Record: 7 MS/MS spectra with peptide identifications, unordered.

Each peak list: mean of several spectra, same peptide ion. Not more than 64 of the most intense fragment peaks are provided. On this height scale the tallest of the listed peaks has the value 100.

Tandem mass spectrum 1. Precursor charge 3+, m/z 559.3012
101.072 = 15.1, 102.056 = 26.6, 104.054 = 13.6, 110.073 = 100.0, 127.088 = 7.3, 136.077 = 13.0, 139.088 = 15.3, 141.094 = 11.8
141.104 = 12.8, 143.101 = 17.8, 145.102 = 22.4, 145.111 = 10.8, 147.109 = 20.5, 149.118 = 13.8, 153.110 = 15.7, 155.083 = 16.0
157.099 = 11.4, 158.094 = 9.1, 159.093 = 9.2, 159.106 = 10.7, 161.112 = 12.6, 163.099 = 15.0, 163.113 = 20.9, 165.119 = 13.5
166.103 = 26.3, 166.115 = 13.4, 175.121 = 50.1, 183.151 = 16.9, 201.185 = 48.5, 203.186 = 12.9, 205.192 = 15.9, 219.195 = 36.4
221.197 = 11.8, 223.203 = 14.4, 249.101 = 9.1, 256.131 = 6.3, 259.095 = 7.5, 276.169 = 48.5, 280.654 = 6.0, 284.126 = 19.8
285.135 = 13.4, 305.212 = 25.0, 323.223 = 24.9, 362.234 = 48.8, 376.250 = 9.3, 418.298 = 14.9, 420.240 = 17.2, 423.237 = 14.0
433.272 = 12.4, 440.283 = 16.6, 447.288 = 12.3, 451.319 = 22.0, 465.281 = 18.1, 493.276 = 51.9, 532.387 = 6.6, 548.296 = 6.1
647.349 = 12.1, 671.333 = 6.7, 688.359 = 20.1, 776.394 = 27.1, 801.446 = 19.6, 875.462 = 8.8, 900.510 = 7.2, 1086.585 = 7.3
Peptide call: [+304.2054]-GMPGEVLQHFTR 0.99
Backbone bonds with an ion: 11 of 11; Order taken from the database: none
Labelled peaks:
| m/z | ion |
|---|---|
| 175.121 | y1 |
| 276.169 | y2 |
| 423.237 | y3 |
| 280.654 | y4 2+ |
| 688.359 | y5 |
| 801.446 | y6 |
| 900.510 | y7 |
| 1086.585 | y9 |
| 362.234 | b1 |
| 493.276 | b2 |
| 647.349 | b4 |
| 776.394 | b5 |
| 875.462 | b6 |
| 158.094 | y1-NH3 |
| 671.333 | y5-NH3 |
| 465.281 | a2 |
| 284.126 | int. PGE |
| 101.072 | immonium Q |
| 102.056 | immonium E |
| 104.054 | immonium M |
| 110.073 | immonium H |
| 305.212 | cleaved tag |

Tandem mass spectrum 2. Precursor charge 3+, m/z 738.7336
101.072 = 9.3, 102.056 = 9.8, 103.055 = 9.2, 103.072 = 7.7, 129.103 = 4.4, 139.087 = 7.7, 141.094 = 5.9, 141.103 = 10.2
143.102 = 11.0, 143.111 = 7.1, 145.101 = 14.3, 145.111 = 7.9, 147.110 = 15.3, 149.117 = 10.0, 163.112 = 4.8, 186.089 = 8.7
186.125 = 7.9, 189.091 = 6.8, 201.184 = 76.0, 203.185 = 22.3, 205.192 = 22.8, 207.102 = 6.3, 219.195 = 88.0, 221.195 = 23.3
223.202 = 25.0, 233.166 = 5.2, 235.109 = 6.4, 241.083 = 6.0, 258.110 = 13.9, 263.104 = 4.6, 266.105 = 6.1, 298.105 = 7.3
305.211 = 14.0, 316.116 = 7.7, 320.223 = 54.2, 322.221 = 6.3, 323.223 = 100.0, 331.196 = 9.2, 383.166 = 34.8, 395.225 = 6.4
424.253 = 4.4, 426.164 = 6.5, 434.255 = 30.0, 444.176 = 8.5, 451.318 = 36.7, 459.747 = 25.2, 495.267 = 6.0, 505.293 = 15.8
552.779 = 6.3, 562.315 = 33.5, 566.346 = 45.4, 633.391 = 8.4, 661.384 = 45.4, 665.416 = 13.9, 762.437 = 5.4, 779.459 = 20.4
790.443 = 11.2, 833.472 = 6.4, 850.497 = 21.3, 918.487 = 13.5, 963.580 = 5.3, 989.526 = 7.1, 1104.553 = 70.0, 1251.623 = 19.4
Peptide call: [+304.2054]-EAGVQEADFLANVDK[+304.2054] 0.99
Backbone bonds with an ion: 13 of 14; Order taken from the database: Q5-E6
Labelled peaks:
| m/z | ion |
|---|---|
| 451.318 | y1 |
| 566.346 | y2 |
| 665.416 | y3 |
| 779.459 | y4 |
| 850.497 | y5 |
| 963.580 | y6 |
| 434.255 | b1 |
| 505.293 | b2 |
| 562.315 | b3 |
| 661.384 | b4 |
| 918.487 | b6 |
| 989.526 | b7 |
| 1104.553 | b8 |
| 1251.623 | b9 |
| 762.437 | y4-NH3 |
| 833.472 | y5-NH3 |
| 633.391 | a4 |
| 298.105 | int. EAD-H2O |
| 316.116 | int. EAD |
| 444.176 | int. QEAD |
| 101.072 | immonium Q |
| 102.056 | immonium E |
| 305.211 | cleaved tag |

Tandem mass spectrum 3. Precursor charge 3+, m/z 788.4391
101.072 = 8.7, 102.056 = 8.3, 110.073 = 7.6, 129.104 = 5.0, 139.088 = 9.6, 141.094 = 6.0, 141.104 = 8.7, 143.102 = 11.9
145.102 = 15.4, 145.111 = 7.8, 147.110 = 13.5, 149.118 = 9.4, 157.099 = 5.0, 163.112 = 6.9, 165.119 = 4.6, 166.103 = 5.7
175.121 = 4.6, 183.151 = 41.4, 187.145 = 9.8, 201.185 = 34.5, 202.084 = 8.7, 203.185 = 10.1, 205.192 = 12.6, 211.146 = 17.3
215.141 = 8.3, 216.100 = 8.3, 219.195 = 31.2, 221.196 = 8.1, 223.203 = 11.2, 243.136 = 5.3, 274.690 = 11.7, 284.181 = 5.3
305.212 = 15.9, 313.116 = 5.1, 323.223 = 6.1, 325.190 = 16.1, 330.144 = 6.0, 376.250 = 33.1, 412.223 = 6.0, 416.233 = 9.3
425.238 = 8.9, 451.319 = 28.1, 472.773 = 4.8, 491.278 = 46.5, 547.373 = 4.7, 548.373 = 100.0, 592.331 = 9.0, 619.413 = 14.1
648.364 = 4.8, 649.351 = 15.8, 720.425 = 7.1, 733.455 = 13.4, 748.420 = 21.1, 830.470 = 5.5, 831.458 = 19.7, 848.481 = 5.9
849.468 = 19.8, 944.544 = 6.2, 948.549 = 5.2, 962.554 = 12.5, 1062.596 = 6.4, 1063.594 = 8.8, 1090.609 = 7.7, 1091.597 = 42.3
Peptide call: [+304.2054]-AN[+0.9840]TGVTLEPINSQNAPK[+304.2054] 0.99
Backbone bonds with an ion: 14 of 16; Order taken from the database: P9-I10, S12-Q13
Labelled peaks:
| m/z | ion |
|---|---|
| 451.319 | y1 |
| 548.373 | y2 |
| 274.690 | y2 2+ |
| 619.413 | y3 |
| 733.455 | y4 |
| 948.549 | y6 |
| 1062.596 | y7 |
| 376.250 | b1 |
| 491.278 | b2 |
| 592.331 | b3 |
| 649.351 | b4 |
| 748.420 | b5 |
| 849.468 | b6 |
| 962.554 | b7 |
| 1091.597 | b8 |
| 831.458 | b6-H2O |
| 944.544 | b7-H2O |
| 720.425 | a5 |
| 1063.594 | a8 |
| 129.104 | int. GV-CO |
| 157.099 | int. GV |
| 183.151 | int. PI-CO |
| 187.145 | int. TL-CO |
| 202.084 | int. NS |
| 211.146 | int. PI |
| 215.141 | int. TL |
| 216.100 | int. SQ |
| 243.136 | int. LE |
| 325.190 | int. PIN |
| 330.144 | int. NSQ |
| 412.223 | int. PINS |
| 101.072 | immonium Q |
| 102.056 | immonium E |
| 305.212 | cleaved tag |

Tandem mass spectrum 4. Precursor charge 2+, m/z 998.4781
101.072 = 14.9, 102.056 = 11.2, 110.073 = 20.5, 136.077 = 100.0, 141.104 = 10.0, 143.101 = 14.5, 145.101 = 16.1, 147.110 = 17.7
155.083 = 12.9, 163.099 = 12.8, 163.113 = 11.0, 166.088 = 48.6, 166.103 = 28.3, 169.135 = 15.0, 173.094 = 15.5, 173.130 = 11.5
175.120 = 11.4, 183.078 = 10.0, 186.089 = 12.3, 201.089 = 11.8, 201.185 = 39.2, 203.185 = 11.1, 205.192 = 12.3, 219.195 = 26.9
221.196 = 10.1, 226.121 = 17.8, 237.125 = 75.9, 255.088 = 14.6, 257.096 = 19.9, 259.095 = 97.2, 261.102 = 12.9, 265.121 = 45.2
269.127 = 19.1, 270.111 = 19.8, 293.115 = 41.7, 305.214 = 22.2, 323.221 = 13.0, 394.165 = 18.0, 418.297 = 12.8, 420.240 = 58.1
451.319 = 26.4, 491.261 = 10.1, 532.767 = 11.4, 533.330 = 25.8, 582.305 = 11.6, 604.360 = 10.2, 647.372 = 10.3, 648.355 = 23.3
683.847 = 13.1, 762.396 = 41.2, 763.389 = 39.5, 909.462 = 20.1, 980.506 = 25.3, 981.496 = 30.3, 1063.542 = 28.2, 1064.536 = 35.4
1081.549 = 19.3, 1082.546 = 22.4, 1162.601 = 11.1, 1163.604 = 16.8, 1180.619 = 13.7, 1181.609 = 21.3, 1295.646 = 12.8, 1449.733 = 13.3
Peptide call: [+304.2054]-DLNDFATVN[+0.9840]ATYEAF 0.99
Backbone bonds with an ion: 11 of 14; Order taken from the database: A10-E13
Labelled peaks:
| m/z | ion |
|---|---|
| 166.088 | y1 |
| 237.125 | y2 |
| 420.240 | b1 |
| 533.330 | b2 |
| 647.372 | b3 |
| 762.396 | b4 |
| 909.462 | b5 |
| 980.506 | b6 |
| 1081.549 | b7 |
| 1180.619 | b8 |
| 1295.646 | b9 |
| 1063.542 | b7-H2O |
| 1064.536 | b7-NH3 |
| 1162.601 | b8-H2O |
| 1163.604 | b8-NH3 |
| 1449.733 | b11-H2O |
| 394.165 | int. TYE |
| 102.056 | immonium E |
| 136.077 | immonium Y |
| 305.214 | cleaved tag |
| 763.389 | b4 iso1 |
| 981.496 | b6 iso1 |
| 1082.546 | b7 iso1 |

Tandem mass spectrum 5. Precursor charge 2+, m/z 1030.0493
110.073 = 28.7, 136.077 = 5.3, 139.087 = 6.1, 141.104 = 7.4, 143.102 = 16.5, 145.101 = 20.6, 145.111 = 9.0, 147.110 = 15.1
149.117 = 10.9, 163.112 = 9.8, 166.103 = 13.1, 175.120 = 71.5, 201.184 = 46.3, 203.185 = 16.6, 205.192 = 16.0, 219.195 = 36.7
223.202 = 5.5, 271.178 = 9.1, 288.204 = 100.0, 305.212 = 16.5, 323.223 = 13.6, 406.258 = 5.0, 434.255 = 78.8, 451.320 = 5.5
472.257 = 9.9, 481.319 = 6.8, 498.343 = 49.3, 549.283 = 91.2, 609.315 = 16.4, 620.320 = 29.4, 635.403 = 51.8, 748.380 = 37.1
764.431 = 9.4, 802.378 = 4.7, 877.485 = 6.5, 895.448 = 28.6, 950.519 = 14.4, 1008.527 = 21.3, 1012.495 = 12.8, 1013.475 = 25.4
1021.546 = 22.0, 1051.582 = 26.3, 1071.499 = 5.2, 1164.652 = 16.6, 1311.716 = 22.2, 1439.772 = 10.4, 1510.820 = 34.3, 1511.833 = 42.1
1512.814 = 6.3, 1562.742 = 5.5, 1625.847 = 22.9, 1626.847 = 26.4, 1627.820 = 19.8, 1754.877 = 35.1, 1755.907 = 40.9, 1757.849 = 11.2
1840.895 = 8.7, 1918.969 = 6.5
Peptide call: [+304.2054]-EDAQFITWEHPLIR 0.99
Backbone bonds with an ion: 12 of 13; Order taken from the database: P11-L12
Labelled peaks:
| m/z | ion |
|---|---|
| 175.120 | y1 |
| 288.204 | y2 |
| 498.343 | y4 |
| 635.403 | y5 |
| 764.431 | y6 |
| 950.519 | y7 |
| 1051.582 | y8 |
| 1164.652 | y9 |
| 1311.716 | y10 |
| 1439.772 | y11 |
| 1510.820 | y12 |
| 1625.847 | y13 |
| 434.255 | b1 |
| 549.283 | b2 |
| 620.320 | b3 |
| 748.380 | b4 |
| 895.448 | b5 |
| 1008.527 | b6 |
| 271.178 | y2-NH3 |
| 481.319 | y4-NH3 |
| 1754.877 | b12-NH3 |
| 406.258 | a1 |
| 1021.546 | p-NH3 2+ |
| 110.073 | immonium H |
| 305.212 | cleaved tag |
| 1511.833 | y12 iso1 |
| 1512.814 | y12 iso2 |
| 1626.847 | y13 iso1 |
| 1755.907 | b12-NH3 iso1 |

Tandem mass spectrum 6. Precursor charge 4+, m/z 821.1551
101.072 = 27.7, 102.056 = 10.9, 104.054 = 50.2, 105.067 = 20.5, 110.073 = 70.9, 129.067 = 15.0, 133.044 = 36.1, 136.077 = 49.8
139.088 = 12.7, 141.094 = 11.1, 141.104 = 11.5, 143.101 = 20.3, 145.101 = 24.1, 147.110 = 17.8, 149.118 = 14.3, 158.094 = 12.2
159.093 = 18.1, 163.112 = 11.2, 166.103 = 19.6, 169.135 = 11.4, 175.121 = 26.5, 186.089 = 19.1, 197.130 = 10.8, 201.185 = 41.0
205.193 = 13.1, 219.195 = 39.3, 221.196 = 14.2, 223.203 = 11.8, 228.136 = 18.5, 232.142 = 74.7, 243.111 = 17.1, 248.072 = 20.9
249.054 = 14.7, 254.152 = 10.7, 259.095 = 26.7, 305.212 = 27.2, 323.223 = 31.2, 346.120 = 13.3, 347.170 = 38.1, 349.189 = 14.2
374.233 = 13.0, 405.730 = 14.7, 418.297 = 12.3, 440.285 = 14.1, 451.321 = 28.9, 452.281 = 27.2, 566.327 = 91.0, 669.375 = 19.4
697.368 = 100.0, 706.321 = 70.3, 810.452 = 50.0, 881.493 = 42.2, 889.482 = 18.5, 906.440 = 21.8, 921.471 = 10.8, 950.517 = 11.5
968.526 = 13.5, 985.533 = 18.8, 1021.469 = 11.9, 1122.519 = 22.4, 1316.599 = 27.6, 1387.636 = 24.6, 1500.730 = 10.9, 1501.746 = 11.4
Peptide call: [+304.2054]-FNMLASC[+57.0215]GQGAGGLLLAGHTDTVPFDDGR 0.99
Backbone bonds with an ion: 16 of 28; Order taken from the database: C7-L15, G18-H19, T22-V23, P24-D26
Labelled peaks:
| m/z | ion |
|---|---|
| 175.121 | y1 |
| 232.142 | y2 |
| 347.170 | y3 |
| 706.321 | y6 |
| 906.440 | y8 |
| 1021.469 | y9 |
| 1122.519 | y10 |
| 1316.599 | y12 |
| 1387.636 | y13 |
| 1500.730 | y14 |
| 452.281 | b1 |
| 566.327 | b2 |
| 697.368 | b3 |
| 810.452 | b4 |
| 881.493 | b5 |
| 968.526 | b6 |
| 158.094 | y1-NH3 |
| 950.517 | b6-H2O |
| 669.375 | a3 |
| 129.067 | int. GA |
| 169.135 | int. VP-CO |
| 186.089 | int. GQ |
| 197.130 | int. VP |
| 228.136 | int. GGL |
| 243.111 | int. GQG |
| 248.072 | int. SC[+57.0215] |
| 346.120 | int. C[+57.0215]GQ |
| 101.072 | immonium Q |
| 104.054 | immonium M |
| 110.073 | immonium H |
| 133.044 | immonium C(cam) |
| 305.212 | cleaved tag |
| 1501.746 | y14 iso1 |

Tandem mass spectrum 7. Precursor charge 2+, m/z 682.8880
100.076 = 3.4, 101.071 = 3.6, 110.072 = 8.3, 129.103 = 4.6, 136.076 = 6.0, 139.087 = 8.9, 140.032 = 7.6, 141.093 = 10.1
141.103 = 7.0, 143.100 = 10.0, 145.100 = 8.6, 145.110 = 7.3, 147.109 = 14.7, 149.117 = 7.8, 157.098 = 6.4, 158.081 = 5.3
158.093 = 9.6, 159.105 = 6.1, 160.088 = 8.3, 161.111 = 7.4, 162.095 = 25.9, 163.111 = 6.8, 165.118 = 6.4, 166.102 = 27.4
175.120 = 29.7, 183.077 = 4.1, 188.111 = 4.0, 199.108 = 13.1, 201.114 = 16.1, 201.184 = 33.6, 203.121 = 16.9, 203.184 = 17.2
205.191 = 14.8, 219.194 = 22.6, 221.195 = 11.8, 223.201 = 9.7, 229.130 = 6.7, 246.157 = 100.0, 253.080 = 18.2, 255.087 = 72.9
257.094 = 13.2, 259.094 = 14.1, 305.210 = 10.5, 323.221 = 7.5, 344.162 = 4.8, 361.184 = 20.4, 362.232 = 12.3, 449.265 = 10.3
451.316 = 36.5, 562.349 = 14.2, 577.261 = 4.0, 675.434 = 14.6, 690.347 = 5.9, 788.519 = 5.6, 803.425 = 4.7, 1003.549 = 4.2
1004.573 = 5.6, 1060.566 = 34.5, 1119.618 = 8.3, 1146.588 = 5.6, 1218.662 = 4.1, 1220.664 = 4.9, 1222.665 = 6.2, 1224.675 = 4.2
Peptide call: [+304.2054]-GSLLLTDDAR 0.99
Backbone bonds with an ion: 8 of 9; Order taken from the database: T6-D7
Labelled peaks:
| m/z | ion |
|---|---|
| 175.120 | y1 |
| 246.157 | y2 |
| 361.184 | y3 |
| 577.261 | y5 |
| 690.347 | y6 |
| 803.425 | y7 |
| 1003.549 | y9 |
| 362.232 | b1 |
| 449.265 | b2 |
| 562.349 | b3 |
| 675.434 | b4 |
| 788.519 | b5 |
| 1119.618 | b8 |
| 158.093 | y1-NH3 |
| 229.130 | y2-NH3 |
| 344.162 | y3-NH3 |
| 305.210 | cleaved tag |

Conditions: Species: Escherichia coli. Fragmentation: HCD.